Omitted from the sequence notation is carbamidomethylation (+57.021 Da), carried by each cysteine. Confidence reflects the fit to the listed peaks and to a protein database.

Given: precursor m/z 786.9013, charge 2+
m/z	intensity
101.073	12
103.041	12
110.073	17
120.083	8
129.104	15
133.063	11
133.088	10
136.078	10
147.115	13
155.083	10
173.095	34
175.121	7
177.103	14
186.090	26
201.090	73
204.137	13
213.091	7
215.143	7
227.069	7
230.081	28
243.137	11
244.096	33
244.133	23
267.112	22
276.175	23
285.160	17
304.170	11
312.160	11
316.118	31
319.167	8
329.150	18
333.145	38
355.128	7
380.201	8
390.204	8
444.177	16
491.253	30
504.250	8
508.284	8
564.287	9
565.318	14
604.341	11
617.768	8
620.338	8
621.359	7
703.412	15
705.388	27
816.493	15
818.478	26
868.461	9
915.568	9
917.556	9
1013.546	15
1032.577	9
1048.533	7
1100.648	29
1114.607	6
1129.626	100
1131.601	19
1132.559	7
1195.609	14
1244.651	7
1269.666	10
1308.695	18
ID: AEDQPDVLTITADGK
Est. probability: 99%
Close rivals: n/a
Mods: none
Molecular formula: C66H109N17O27
Precursor error: +12.8 ppm
Explained intensity: 46%
Bonds covered: 12 of 14
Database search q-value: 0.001
Peak labels:
101.073	12	immonium Q
103.041	12	n/a
110.073	17	n/a
120.083	8	n/a
129.104	15	y1-H2O
133.063	11	n/a
133.088	10	n/a
136.078	10	n/a
147.115	13	y1
155.083	10	n/a
173.095	34	a2
175.121	7	n/a
177.103	14	n/a
186.090	26	n/a
201.090	73	b2
204.137	13	y2
213.091	7	n/a
215.143	7	n/a
227.069	7	n/a
230.081	28	n/a
243.137	11	n/a
244.096	33	int ADG
244.133	23	n/a
267.112	22	n/a
276.175	23	n/a
285.160	17	n/a
304.170	11	n/a
312.160	11	int PDV
316.118	31	b3
319.167	8	y3
329.150	18	n/a
333.145	38	n/a
355.128	7	n/a
380.201	8	n/a
390.204	8	y4
444.177	16	b4
491.253	30	y5
504.250	8	n/a
508.284	8	n/a
564.287	9	n/a
565.318	14	y11++
604.341	11	y6
617.768	8	n/a
620.338	8	y12-H2O++
621.359	7	n/a
703.412	15	n/a
705.388	27	y7
816.493	15	n/a
818.478	26	y8
868.461	9	n/a
915.568	9	n/a
917.556	9	n/a
1013.546	15	n/a
1032.577	9	y10
1048.533	7	n/a
1100.648	29	n/a
1114.607	6	n/a
1129.626	100	y11
1131.601	19	n/a
1132.559	7	n/a
1195.609	14	n/a
1244.651	7	n/a
1269.666	10	n/a
1308.695	18	n/a

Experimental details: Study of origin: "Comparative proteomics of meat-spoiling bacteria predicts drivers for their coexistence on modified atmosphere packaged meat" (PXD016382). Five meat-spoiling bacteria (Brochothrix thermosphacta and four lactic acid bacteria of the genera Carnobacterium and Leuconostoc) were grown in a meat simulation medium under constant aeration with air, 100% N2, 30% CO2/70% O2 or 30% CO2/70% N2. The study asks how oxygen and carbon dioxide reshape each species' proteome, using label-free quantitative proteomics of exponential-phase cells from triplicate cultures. The sample: material: bacterial cells; medium: meat simulation medium; time: exponential growth phase. Enzymatic digestion was performed using trypsin. Instrument: Q Exactive HF-X (fragmentation by HCD).